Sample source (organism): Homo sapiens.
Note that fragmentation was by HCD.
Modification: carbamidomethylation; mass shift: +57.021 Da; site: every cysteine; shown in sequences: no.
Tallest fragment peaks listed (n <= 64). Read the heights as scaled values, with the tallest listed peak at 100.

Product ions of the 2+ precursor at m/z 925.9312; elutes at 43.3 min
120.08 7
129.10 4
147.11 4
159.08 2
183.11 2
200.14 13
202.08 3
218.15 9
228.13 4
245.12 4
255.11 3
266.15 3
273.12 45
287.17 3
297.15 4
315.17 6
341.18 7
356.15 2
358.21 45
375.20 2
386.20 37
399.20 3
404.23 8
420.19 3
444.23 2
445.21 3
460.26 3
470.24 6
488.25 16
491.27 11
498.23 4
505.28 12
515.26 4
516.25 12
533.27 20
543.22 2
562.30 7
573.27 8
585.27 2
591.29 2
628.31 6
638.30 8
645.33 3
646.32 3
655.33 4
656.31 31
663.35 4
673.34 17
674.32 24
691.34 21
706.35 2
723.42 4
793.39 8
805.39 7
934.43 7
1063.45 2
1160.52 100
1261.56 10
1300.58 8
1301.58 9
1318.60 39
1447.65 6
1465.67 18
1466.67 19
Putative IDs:
  ASNIFGTPEEN(deam)QASWAK, 98%
Backbone bonds with an ion: 13 of 16
Fragment assignments:
147.11,y1
218.15,y2
404.23,y3
491.27,y4
562.30,y5
805.39,y7
934.43,y8
1160.52,y10
1261.56,y11
1318.60,y12
1465.67,y13
159.08,b2
273.12,b3
386.20,b4
533.27,b5
691.34,b7
1447.65,b14
129.10,y1-H2O
200.14,y2-H2O
1300.58,y12-H2O
1301.58,y12-NH3
255.11,b3-H2O
515.26,b5-H2O
516.25,b5-NH3
573.27,b6-NH3
673.34,b7-H2O
674.32,b7-NH3
245.12,a3
358.21,a4
505.28,a5
663.35,a7
202.08,int(SN)
228.13,int(NI)
297.15,int(SNI-H2O)
315.17,int(SNI)
356.15,int(PEE)
375.20,int(NIF)
120.08,immonium F
1466.67,y13 iso1